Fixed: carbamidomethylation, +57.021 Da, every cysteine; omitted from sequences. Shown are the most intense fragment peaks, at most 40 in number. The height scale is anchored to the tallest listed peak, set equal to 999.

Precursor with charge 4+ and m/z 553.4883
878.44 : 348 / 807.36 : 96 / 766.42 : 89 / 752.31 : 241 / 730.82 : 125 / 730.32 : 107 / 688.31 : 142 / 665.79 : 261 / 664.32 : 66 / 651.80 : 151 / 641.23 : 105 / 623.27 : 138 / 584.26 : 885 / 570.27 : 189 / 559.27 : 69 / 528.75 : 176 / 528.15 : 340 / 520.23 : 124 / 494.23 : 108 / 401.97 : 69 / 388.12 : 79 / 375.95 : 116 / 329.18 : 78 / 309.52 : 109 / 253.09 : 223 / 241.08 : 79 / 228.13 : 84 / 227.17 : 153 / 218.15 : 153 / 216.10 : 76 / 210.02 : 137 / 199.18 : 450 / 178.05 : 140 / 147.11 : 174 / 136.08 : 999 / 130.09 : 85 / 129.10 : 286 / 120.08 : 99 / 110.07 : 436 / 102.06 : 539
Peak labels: 147.11 y1 | 218.15 y2 | 494.23 y4 | 623.27 y5 | 752.31 y6 | 253.09 b2 | 528.15 b4 | 641.23 b5 | 520.23 b8²⁺ | 584.26 b9²⁺ | 665.79 b10²⁺ | 730.32 b11²⁺ | 129.10 y1-H2O | 130.09 y1-NH3 | 329.18 y3-H2O | 559.27 y5-CH4SO | 688.31 y6-CH4SO | 199.18 internal LL-CO | 227.17 internal LL | 102.06 imm E | 110.07 imm H | 136.08 imm Y | 730.82 b11²⁺ isotope
Leading candidate: HDCDLLREQYEEEM(+15.99)EAK
Match probability: 0.99
Lower-ranked matches: none close
Molecular formula: C90H139N25O36S2
Calculated monoisotopic mass: 2209.9256 Da
Mass error: -0.7 ppm
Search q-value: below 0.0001
From protein: Myosin-6 (Myh6, Q02566)
Measured neutral mass: 2209.924 Da

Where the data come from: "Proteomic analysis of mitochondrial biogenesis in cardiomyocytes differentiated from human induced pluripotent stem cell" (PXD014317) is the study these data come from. The study's record names Homo sapiens and Mus musculus. Conditions of this sample: material: heart; time: adult (90 days); extract: mitochondria-enriched protein extract. Protease: trypsin. The experiment used Q Exactive as its mass spectrometer.